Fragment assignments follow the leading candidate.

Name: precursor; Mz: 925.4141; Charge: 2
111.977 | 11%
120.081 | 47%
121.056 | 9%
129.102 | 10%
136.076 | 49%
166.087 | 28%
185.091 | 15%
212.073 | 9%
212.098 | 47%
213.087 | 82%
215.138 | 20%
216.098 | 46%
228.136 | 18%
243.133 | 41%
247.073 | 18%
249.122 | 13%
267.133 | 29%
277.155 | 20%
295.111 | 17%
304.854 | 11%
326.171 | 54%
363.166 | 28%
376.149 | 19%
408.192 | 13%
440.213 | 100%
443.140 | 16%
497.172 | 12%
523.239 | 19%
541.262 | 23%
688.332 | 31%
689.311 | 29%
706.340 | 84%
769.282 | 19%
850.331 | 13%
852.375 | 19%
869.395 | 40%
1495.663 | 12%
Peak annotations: 706.340 y6, 869.395 y7, 295.111 b2, 408.192 b3, 688.332 y6-H2O, 689.311 y6-NH3, 852.375 y7-NH3, 136.076 imm. Y
Matches:
1. MYIWSHYYTSDVER	high
Modifications: none
Chemical formula: C85H116N20O25S
Precursor mass error: -0.3 ppm
Share of listed intensity explained: 26%
Taxon: Bacillus subtilis

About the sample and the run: The sample was obtained from Bacillus subtilis subsp. subtilis str. 168. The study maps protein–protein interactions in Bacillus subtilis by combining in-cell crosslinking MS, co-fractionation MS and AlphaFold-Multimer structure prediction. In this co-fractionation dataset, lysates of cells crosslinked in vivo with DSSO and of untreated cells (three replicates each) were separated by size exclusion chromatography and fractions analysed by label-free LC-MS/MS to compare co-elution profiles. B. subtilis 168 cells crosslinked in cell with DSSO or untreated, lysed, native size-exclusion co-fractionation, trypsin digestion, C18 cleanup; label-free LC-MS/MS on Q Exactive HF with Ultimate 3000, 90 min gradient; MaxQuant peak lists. Recorded for this sample: strain: 168. Proteolysis: trypsin.